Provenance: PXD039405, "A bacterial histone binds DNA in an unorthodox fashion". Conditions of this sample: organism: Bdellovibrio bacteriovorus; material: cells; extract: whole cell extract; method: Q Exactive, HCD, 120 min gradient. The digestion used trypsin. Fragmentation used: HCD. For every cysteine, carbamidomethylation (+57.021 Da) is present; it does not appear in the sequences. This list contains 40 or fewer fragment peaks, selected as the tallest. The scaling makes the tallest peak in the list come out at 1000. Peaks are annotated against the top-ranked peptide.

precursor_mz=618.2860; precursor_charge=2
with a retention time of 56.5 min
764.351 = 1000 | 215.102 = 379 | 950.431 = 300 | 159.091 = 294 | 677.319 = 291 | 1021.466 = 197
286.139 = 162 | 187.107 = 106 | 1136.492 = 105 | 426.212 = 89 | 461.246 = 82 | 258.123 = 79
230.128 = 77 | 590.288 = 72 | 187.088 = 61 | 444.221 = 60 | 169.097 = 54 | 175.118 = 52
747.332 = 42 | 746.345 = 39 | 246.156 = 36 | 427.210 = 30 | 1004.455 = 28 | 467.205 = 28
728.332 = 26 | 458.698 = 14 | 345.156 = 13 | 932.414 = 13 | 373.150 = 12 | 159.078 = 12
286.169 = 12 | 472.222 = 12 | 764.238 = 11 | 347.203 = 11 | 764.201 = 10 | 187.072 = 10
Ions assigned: 175.118 y1 +R | 246.156 y2 +A | 347.203 y3 +T | 461.246 y4 +N | 590.288 y5 +E | 677.319 y6 +S | 764.351 y7 +S | 950.431 y8 +W | 1021.466 y9 +A | 1136.492 y10 +D | 215.102 b2 +VD | 286.139 b3 +A | 472.222 b4 +W | 444.221 y4-NH3 | 746.345 y7-H2O | 747.332 y7-NH3 | 932.414 y8-H2O | 467.205 y8-NH3(2+) | 187.107 a2 | 159.078 DA-CO internal | 187.072 DA internal | 230.128 AW-CO internal | 258.123 AW internal | 345.156 AWS internal | 373.150 DAW internal | 159.091 Imm-W
Peptide: VDAWSSENTAR - near certain, 99%
Formula: C51H78N16O20 | Matched intensity: 91% | Bond coverage: 10 of 10 | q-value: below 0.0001 | Protein match: Putative membrane protein (Bd2674, Q6MJU4) | Protein positions: 93-103 | Observed mass: 1234.557 Da | Order not shown by the fragments: none